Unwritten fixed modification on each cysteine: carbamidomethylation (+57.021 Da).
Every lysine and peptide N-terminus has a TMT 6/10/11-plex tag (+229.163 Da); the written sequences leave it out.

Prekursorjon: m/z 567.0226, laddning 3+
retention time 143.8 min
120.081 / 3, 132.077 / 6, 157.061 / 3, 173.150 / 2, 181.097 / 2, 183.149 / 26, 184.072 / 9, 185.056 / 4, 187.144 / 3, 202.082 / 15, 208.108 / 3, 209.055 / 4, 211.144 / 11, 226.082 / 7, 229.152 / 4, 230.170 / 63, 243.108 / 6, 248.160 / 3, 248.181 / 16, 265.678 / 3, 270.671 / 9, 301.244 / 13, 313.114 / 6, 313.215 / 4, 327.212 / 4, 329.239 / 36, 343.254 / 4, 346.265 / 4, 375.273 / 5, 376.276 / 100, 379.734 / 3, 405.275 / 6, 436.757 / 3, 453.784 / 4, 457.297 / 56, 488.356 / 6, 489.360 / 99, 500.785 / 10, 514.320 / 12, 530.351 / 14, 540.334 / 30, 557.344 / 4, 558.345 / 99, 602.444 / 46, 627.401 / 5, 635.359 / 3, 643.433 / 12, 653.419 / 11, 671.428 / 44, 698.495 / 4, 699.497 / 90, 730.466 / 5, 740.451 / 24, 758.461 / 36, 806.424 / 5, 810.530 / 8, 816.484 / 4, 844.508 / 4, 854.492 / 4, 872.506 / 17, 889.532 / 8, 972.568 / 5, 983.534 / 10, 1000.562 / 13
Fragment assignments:
mz,ion
183.149,int. PL-CO
184.072,int. SN-H2O
202.082,int. SN
211.144,int. PL
230.170,cleaved tag
243.108,int. NQ
301.244,a1
329.239,b1
376.276,y1
457.297,b2
489.360,y2
530.351,a3
540.334,b3-H2O
558.345,b3
602.444,y3
643.433,a4
653.419,b4-H2O
671.428,b4
699.497,y4
730.466,a5
740.451,b5-H2O
758.461,b5
810.530,y5-NH3
844.508,a6
854.492,b6-H2O
872.506,b6
972.568,a7
983.534,b7-NH3
1000.562,b7
Call: VQTLSNQPLLK
Certainty: 99%
Chemical formula: C71[13C]8H137N17[15N]2O21 | Calculated monoisotopic mass: 1698.0446 Da | Precursor error: +0.8 ppm | Share of listed intensity explained: 83% | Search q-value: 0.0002 | Species: Homo sapiens | Neutral mass: 1698.046 Da

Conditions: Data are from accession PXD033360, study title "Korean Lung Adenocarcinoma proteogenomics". Taxonomy: Homo sapiens. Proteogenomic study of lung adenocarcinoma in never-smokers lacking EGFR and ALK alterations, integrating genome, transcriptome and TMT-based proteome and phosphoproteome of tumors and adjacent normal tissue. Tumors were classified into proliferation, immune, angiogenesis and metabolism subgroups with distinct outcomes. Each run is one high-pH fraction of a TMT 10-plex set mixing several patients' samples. Experimental condition: material: lung tissue; clinical group: never-smoker lung adenocarcinoma without EGFR or ALK alteration; extract: tryptic peptides, high-pH reversed-phase fraction, global proteome; fraction: 19. The digestion used trypsin. Tandem mass spectra were obtained on Q Exactive by means of HCD fragmentation.